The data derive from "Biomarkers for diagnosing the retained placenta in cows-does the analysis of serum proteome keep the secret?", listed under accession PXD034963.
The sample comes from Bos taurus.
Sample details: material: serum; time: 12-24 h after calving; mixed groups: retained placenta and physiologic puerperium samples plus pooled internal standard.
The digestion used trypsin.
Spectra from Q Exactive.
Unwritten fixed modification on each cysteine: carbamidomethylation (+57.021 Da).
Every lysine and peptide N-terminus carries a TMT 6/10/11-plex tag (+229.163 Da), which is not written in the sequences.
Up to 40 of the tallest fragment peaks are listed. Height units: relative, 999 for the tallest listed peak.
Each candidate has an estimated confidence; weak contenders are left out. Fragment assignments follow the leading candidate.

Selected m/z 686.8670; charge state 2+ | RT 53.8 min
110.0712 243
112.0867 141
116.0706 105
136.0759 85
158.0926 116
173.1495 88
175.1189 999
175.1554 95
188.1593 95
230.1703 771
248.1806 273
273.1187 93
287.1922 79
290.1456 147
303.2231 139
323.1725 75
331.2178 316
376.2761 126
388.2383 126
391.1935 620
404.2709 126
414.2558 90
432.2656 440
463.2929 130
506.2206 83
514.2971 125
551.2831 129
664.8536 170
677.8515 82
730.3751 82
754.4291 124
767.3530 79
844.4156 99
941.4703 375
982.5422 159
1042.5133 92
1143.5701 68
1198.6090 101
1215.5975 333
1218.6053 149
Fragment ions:
Imm-R-NH3 112.0867
y1-NH3 158.0926
y1 175.1189
whole tag 230.1703
y2-NH3 273.1187
y2 290.1456
a1 303.2231
internal PPQ 323.1725
b1 331.2178
y3 391.1935
a2 404.2709
b2-H2O 414.2558
b2 432.2656
y4 506.2206
internal PPQLD 551.2831
b5 754.4291
y7 844.4156
y8 941.4703
b7 982.5422
y9 1042.5133
b9 1198.6090
Candidate: TTPPQLDTDR
Confidence: 99%
Theoretical neutral mass: 1371.7197 Da
Intensity explained: 67%
Neutral mass: 1371.719 Da